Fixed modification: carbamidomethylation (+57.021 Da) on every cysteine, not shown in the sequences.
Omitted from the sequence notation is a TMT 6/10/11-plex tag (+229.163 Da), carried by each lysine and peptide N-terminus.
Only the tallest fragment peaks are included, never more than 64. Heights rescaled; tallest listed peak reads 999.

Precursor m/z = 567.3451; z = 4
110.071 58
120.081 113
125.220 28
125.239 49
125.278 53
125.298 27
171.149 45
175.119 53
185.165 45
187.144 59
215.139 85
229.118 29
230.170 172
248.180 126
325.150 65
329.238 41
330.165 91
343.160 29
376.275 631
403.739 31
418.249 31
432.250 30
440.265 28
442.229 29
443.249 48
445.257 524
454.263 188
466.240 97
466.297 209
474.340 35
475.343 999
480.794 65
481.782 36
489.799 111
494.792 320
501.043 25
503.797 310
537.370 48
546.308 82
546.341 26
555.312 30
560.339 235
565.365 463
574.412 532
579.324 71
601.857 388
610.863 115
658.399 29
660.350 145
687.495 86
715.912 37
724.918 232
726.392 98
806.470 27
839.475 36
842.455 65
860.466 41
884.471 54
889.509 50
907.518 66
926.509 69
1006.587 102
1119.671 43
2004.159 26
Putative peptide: VHVPSGTVLTLDMLVVK
Confidence: near certain
Chemical formula: C98[13C]8H182N22[15N]2O27S; Precursor mass error: -1.0 ppm; Source protein: N-acetylneuraminic acid synthase a (nansa, A0A8C4YVE5); Location: 299-315; Species: Gadus morhua; Order not shown by the fragments: P4-G6, L11-D12
Peak labels:
ion	m/z
y1	376.275
y2	475.343
y3	574.412
y4	687.495
b1	329.238
b2	466.297
b3	565.365
b6	806.470
b6^2+	403.739
b7	907.518
b7^2+	454.263
b8	1006.587
b8^2+	503.797
b9	1119.671
b9^2+	560.339
b10^2+	610.863
b12^2+	724.918
b7-18	889.509
b7-18^2+	445.257
b8-18^2+	494.792
b10-18^2+	601.857
b11-18^2+	658.399
b12-18^2+	715.912
a3	537.370
int. LT-28	187.144
int. LT	215.139
int. LD	229.118
int. TLD	330.165
int. PSGT	343.160
int. PSGTV	442.229
int. LTLD	443.249
int. PSGTVL	555.312
imm H	110.071
cleaved tag	230.170

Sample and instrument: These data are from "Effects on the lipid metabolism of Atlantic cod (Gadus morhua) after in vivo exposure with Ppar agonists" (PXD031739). Origin (species): Gadus morhua. The sample: material: liver. Digestion protease: trypsin. Instrument = Q Exactive; fragmentation = HCD.